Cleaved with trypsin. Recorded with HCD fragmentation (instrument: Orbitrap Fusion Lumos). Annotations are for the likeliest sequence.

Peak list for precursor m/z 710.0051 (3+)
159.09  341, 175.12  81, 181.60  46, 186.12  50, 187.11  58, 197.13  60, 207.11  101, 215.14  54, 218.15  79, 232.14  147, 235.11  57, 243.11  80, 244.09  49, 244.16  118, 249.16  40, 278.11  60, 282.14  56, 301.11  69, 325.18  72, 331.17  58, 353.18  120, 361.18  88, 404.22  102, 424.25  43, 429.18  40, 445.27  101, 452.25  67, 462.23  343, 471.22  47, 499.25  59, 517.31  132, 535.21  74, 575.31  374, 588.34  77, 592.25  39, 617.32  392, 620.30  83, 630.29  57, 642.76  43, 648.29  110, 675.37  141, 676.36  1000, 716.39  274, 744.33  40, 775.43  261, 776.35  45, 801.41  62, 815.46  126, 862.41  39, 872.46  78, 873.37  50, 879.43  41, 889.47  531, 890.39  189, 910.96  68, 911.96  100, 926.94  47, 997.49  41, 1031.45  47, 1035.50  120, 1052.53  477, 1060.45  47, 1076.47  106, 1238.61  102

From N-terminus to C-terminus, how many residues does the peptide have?
Peptide length = 19 residues.

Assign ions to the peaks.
[(175.12, "y1"), (232.14, "y2"), (361.18, "y3"), (462.23, "y4"), (575.31, "y5"), (676.36, "y6"), (775.43, "y7"), (889.47, "y8"), (1052.53, "y9"), (1238.61, "y10"), (235.11, "b2"), (535.21, "b6"), (648.29, "b7"), (890.39, "b9"), (1076.47, "b10"), (1035.50, "y9-NH3"), (630.29, "b7-H2O"), (744.33, "b8-H2O"), (873.37, "b9-NH3"), (207.11, "a2"), (620.30, "a7"), (197.13, "TL-H2O internal"), (215.14, "TL internal"), (243.11, "NQ internal"), (244.09, "GGE internal"), (278.11, "YN internal"), (301.11, "GGEG internal"), (429.18, "NQW internal"), (592.25, "NQWY internal"), (159.09, "imm. W")]

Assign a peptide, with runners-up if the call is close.
FSGGEGINQWYNVTLTEGR
P(correct): 0.99

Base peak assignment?
Ion: y6. m/z: 676.36. Corresponds to the last 6 residues (TLTEGR), charge 1+.